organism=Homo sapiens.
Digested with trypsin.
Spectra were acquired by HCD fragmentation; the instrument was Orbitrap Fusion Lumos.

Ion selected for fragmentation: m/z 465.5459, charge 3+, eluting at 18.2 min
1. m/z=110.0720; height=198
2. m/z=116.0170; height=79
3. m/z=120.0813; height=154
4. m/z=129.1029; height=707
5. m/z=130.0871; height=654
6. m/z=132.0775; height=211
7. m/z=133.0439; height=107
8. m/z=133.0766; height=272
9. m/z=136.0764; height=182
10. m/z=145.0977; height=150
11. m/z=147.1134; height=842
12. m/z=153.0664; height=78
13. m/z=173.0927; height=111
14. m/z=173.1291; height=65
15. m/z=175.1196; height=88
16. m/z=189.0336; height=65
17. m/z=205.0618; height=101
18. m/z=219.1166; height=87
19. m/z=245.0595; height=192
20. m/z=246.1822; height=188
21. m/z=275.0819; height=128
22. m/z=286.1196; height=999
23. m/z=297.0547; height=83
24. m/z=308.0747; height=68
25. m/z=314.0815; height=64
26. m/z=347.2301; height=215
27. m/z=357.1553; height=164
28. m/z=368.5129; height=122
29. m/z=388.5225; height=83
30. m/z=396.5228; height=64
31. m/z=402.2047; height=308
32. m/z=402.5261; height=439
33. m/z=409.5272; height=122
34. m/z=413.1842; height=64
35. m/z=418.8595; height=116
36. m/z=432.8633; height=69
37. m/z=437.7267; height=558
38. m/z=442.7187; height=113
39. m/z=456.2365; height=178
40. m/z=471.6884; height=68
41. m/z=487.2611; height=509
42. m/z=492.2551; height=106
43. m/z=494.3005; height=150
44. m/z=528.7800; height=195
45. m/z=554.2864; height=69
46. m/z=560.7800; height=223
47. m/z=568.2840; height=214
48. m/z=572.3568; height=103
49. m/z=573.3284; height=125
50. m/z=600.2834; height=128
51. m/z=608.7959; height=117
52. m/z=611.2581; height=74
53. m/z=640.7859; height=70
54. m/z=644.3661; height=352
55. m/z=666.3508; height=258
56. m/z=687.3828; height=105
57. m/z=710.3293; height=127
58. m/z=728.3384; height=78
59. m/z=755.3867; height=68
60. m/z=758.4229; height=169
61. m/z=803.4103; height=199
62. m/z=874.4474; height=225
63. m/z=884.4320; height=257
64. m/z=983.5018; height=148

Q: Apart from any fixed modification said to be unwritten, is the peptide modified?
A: Yes. To report: carbamidomethylation on C2, oxidation on M3 and carbamidomethylation on D7.

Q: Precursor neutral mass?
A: The calculation (m/z − 1.00728) × 3 returns 1393.616 Da.

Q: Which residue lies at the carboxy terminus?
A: It is lysine (K).

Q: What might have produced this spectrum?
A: NC(+57.02)M(+15.99)VAHD(+57.02)FTVK
Confidence: probable

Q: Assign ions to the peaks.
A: 110.0720 (imm. H), 120.0813 (imm. F), 129.1029 (y1-H2O+), 130.0871 (y1-NH3+), 133.0439 (imm. C(cam)), 147.1134 (y1+), 246.1822 (y2+), 275.0819 (b2+), 347.2301 (y3+), 402.2047 (y6++), 437.7267 (y7++), 487.2611 (y8++), 494.3005 (y4+), 528.7800 (y9-CH4SO++), 560.7800 (y9++), 666.3508 (y5+), 803.4103 (y6+), 874.4474 (y7+)

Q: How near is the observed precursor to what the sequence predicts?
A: The theoretical m/z is 465.5446, which gives an error of +2.9 ppm.

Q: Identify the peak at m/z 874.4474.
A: The annotation at m/z 874.4474 is y7+, which stands for the last 7 residues (AHDFTVK), charge 1+.

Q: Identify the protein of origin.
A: Insulin receptor (INSR, P06213), residues 1164 to 1174.

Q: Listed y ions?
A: y1, y2, y3, y4, y5, y6, y7, y8 and y9.